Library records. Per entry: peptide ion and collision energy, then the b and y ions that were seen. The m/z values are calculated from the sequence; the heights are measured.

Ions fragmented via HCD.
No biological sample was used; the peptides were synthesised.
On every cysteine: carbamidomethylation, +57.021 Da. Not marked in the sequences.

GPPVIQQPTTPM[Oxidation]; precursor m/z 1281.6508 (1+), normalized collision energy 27
155.081 19 b2+
252.134 29 b3+
263.106 328 y2+
351.203 121 b4+
364.154 78 y3+
464.287 263 b5+
562.254 649 y5+
592.345 257 b6+
690.313 261 y6+
720.404 999 b7+
817.457 43 b8+
818.371 107 y7+
918.504 112 b9+
931.455 48 y8+
1019.552 921 b10+
1127.577 34 y10+

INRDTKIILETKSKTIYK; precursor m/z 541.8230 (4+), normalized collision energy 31
147.113 798 y1+
228.134 136 b2+
310.176 195 y2+
364.706 221 b6++
370.221 71 y6++
421.248 364 b7++
434.269 31 y7++
477.790 173 b8++
479.629 37 y12+++
484.792 331 y8++
499.262 999 b4+
524.308 124 y4+
549.314 161 y9++
556.010 496 y14+++
598.854 95 b10++
600.310 138 b5+
605.856 436 y10++
652.403 54 y5+
662.398 496 y11++
673.393 90 b17+++
684.400 242 y17+++
718.940 466 y12++
728.405 318 b6+
739.435 251 y6+
841.489 78 b7+
867.530 58 y7+
968.578 70 y8+

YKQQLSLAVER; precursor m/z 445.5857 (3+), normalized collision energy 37
175.119 541 y1+
202.119 17 y3++
210.616 8 b3++
237.637 5 y4++
274.645 10 b4++
292.166 120 b2+
294.179 10 y5++
304.162 224 y2+
331.187 10 b5++
374.703 6 b6++
403.230 409 y3+
420.224 112 b3+
474.267 999 y4+
516.298 9 b9++
548.283 47 b4+
587.351 427 y5+
661.367 12 b5+
674.383 409 y6+
748.399 19 b6+
787.467 42 y7+
915.526 20 y8+
1043.584 5 y9+

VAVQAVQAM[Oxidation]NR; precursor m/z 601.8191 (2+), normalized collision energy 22
171.113 327 b2+
175.119 746 y1+
270.181 301 b3+
289.162 115 y2+
318.150 19 y5++
436.197 203 y3+
467.232 559 y8++
469.277 560 b5+
507.234 481 y4+
516.766 999 y9++
552.285 134 y10++
568.345 370 b6+
635.293 839 y5+
696.404 167 b7+
734.361 718 y6+
767.441 100 b8+
805.398 759 y7+
914.476 43 b9+
933.457 408 y8+
1032.526 86 y9+
1103.563 18 y10+

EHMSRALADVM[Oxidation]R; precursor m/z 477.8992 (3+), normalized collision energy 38
175.119 982 y1+
211.115 18 y3++
267.109 999 b2+
321.145 50 b5++
322.154 62 y2+
356.663 46 b6++
398.149 124 b3+
413.205 38 b7++
421.223 351 y3+
448.724 18 b8++
474.258 44 y8++
506.237 66 b9++
517.774 310 y9++
536.250 150 y4+
583.294 703 y10++
607.287 230 y5+
641.282 24 b5+
651.824 37 y11++
712.320 30 b6+
720.371 47 y6+
791.408 43 y7+
896.441 18 b8+
1011.468 59 b9+

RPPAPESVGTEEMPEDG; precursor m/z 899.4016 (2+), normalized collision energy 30
191.066 16 y2+
254.161 33 b2+
320.109 47 y3+
417.162 999 y4+
417.727 19 b8++
422.251 59 b4+
496.762 34 b10++
548.202 96 y5+
561.283 36 b11++
625.804 49 b12++
648.346 35 b6+
691.324 36 b13++
735.378 24 b7+
834.447 60 b8+
891.468 31 b9+
992.516 35 b10+
1121.559 74 b11+
1250.601 366 b12+
1381.642 475 b13+

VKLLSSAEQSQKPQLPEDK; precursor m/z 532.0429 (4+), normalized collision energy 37
147.113 142 y1+
228.171 103 b2+
244.621 55 y4++
262.140 386 y2+
271.189 14 b5++
341.255 59 b3+
391.182 60 y3+
413.719 63 y7++
454.339 39 b4+
477.766 100 y8++
478.774 14 b9++
488.235 999 y4+
541.371 28 b5+
541.796 11 y9++
585.312 147 y10++
601.319 185 y5+
628.403 77 b6+
649.341 55 y11++
699.440 102 b7+
713.862 38 y12++
729.378 54 y6+
749.381 17 y13++
826.430 676 y7+
836.413 12 y15++
954.525 100 y8+
956.541 19 b9+
1082.584 15 y9+
1169.616 25 y10+
1171.632 7 b11+
1297.675 8 y11+

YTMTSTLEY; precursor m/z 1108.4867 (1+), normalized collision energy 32
182.081 77 y1+
265.118 999 b2+
311.124 119 y2+
396.159 230 b3+
424.208 47 y3+
497.206 633 b4+
584.238 61 b5+
685.286 38 b6+
798.370 21 b7+
927.413 15 b8+

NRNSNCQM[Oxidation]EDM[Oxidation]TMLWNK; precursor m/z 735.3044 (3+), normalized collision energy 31
147.113 488 y1+
261.156 753 y2+
447.235 999 y3+
560.319 564 y4+
586.269 650 b5+
691.360 154 y5+
746.300 256 b6+
792.407 195 y6+
874.358 214 b7+
939.443 155 y7+
1054.470 168 y8+
1183.512 198 y9+

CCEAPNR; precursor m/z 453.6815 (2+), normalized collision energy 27
175.119 92 y1+
321.069 312 b2+
386.215 783 y3+
450.111 125 b3+
457.252 576 y4+
586.294 999 y5+
746.325 227 y6+

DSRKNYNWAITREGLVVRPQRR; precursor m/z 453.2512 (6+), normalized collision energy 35
175.119 847 y1+
203.066 24 b2+
244.135 38 b4++
278.669 44 y4++
301.156 90 b5++
304.195 37 y7+++
341.889 17 y8+++
356.720 11 y5++
359.167 52 b3+
360.896 26 y9+++
382.688 99 b6++
406.254 95 y6++
439.709 38 b7++
455.944 37 y11+++
459.279 23 y3+
487.262 142 b4+
489.627 700 y12+++
527.322 734 y13+++
540.841 71 y9++
551.001 999 y14+++
564.613 24 b14+++
601.305 109 b5+
602.308 39 b15+++
605.362 83 y10++
613.027 161 y15+++
651.041 65 y16+++
764.369 44 b6+

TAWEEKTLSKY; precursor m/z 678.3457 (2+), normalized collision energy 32
173.092 712 b2+
182.081 263 y1+
310.176 501 y2+
359.171 324 b3+
397.208 414 y3+
488.214 298 b4+
499.264 43 y8++
510.292 212 y4+
587.809 42 b10++
592.303 999 y9++
611.340 330 y5+
617.257 112 b5+
627.822 296 y10++
739.435 431 y6+
745.352 73 b6+
846.399 232 b7+
868.477 674 y7+
959.483 143 b8+
997.520 802 y8+
1046.515 87 b9+
1183.599 464 y9+